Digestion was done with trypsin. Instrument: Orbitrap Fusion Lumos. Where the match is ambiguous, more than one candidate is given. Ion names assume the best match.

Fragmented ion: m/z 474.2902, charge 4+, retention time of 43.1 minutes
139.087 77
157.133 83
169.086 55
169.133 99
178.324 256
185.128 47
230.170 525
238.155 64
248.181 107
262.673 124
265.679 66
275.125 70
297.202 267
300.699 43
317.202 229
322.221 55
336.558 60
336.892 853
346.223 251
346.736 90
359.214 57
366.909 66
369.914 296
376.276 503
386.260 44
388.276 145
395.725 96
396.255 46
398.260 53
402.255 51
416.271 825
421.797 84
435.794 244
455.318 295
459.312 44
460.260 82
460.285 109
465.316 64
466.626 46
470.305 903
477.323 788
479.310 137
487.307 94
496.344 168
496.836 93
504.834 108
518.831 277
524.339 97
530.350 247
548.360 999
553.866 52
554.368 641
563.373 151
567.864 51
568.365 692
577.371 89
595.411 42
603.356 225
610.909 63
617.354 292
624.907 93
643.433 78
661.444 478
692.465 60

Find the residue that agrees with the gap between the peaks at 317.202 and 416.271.
The residue mass of valine (V) is 99.068, which matches the gap of 99.069.

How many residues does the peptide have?
Its length is 11 residues.

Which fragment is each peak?
157.133 → int LA-CO
185.128 → int LA
230.170 → cleaved tag
265.679 → y3-H2O^2
317.202 → b1
322.221 → y4-H2O^2
376.276 → y1
388.276 → a2
398.260 → b2-H2O
416.271 → b2
435.794 → b4^2
455.318 → int PK(+229.16)
459.312 → y2-H2O
470.305 → b5-H3PO4^2
477.323 → y2
518.831 → b6-H3PO4^2
530.350 → y3-H2O
548.360 → y3
568.365 → b7-H3PO4^2
617.354 → b7^2
624.907 → b8-H3PO4^2
643.433 → y4-H2O
661.444 → y4

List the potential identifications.
1. (+229.16)-SVPK(+229.16)S(+79.97)PVLATK(+229.16): very strong, 99%

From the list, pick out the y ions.
y1, y2, y3 and y4.

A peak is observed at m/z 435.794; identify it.
Identity of m/z 435.794: b4^2 - the first 4 residues (SVPK), charge 2+.